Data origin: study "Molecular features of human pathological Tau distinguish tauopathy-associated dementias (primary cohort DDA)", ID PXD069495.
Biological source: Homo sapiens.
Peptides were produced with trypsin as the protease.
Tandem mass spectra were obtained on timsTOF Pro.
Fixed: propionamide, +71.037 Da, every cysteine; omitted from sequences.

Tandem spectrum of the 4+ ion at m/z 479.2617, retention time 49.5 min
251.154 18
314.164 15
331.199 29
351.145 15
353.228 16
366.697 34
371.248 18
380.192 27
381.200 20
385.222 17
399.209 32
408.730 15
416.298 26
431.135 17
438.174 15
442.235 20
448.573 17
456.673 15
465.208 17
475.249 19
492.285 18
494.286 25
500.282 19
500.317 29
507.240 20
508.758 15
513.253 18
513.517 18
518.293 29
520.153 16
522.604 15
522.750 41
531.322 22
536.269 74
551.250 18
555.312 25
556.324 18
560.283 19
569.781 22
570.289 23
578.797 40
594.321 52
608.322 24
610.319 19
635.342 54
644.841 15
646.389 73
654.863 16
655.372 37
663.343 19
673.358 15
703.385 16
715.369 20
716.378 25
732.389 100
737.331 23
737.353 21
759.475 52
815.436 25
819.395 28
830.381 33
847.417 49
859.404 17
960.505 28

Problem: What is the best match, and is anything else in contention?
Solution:
- LEAQIATGGIIDPVHSHR: 0.99

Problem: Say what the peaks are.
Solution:
y(3) 399.209
y(4) 536.269
y(5) 635.342
y(6) 732.389
y(6)²⁺ 366.697
y(7) 847.417
y(8) 960.505
y(11)²⁺ 594.321
y(12)²⁺ 644.841
b(4) 442.235
b(5) 555.312
y(3)-H2O 381.200
y(6)-NH3 715.369
y(7)-NH3 830.381

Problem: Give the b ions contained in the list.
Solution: b4 and b5.